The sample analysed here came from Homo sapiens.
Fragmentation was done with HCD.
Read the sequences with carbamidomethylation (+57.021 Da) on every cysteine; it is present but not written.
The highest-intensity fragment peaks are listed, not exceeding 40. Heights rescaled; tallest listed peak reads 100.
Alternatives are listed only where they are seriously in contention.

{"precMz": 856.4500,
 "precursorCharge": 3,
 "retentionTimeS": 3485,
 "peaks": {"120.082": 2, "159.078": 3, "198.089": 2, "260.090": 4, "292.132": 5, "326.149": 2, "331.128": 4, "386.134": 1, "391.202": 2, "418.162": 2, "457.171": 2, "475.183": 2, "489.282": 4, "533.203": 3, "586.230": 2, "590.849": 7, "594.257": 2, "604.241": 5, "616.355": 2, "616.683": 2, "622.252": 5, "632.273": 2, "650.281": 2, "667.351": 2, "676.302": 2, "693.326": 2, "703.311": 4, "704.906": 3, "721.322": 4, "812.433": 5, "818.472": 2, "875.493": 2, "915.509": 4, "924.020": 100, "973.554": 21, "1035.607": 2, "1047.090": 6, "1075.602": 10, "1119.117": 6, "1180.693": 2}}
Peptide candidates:
1. ASGDSGFVPNNILDIVRPPESGLGR: 99%
PTMs: none
Molecular formula: C111H179N33O37
Theoretical neutral mass: 2566.3140 Da
Precursor mass error: +5.5 ppm
Neutral mass: 2566.328 Da
Order taken from the database: A1-S2, G3-D4, N11-I12, L13-D14, I15-R17, P18-E20, S21-R25
Peak annotations: 489.282 y5 | 812.433 y8 | 1180.693 y11 | 590.849 y11^2+ | 704.906 y13^2+ | 818.472 y15^2+ | 875.493 y16^2+ | 924.020 y17^2+ | 973.554 y18^2+ | 1047.090 y19^2+ | 1075.602 y20^2+ | 1119.117 y21^2+ | 159.078 b2 | 331.128 b4 | 418.162 b5 | 475.183 b6 | 622.252 b7 | 721.322 b8 | 915.509 y17-NH3^2+ | 198.089 b3-H2O | 457.171 b6-H2O | 604.241 b7-H2O | 703.311 b8-H2O | 594.257 a7 | 693.326 a8 | 260.090 int SGD | 292.132 int SGF | 326.149 int PNN | 391.202 int SGFV | 667.351 int PNNILD | 120.082 imm F